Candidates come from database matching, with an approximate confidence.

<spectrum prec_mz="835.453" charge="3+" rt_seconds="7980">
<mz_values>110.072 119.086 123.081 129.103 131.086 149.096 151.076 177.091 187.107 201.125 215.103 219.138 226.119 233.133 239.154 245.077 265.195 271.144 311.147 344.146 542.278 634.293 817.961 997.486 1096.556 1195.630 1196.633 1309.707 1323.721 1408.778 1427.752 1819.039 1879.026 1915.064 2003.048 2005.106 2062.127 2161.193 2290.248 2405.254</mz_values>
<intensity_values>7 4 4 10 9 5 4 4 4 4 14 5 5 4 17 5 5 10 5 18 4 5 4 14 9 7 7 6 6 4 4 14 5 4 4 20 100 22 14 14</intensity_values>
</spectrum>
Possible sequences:
1) VDEVGGEALGRLLVVYPWTQRF | 99%
Monoisotopic mass: 2503.3223 Da
Share of listed intensity explained: 68%
Cleavages seen: 12 of 21
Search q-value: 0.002
Observed mass: 2503.337 Da
Ion assignments: 997.486 (y7) | 1096.556 (y8 +V) | 1195.630 (y9 +V) | 817.961 (y13 2+) | 1819.039 (y15 +AL) | 2005.106 (y17 +GE) | 2062.127 (y18 +G) | 2161.193 (y19 +V) | 2290.248 (y20 +E) | 2405.254 (y21 +D) | 215.103 (b2 +VD) | 344.146 (b3 +E) | 542.278 (b11 2+) | 1196.633 (b12 +L) | 1309.707 (b13 +L) | 1408.778 (b14 +V) | 187.107 (a2) | 245.077 (internal DE)

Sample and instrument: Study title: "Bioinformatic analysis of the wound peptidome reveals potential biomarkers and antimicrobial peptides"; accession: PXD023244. The sample was prepared from Homo sapiens. Recorded for this sample: material: wound fluid; method: Q Exactive HF-X, label free, data-dependent acquisition. Prep note: protease digestion skipped.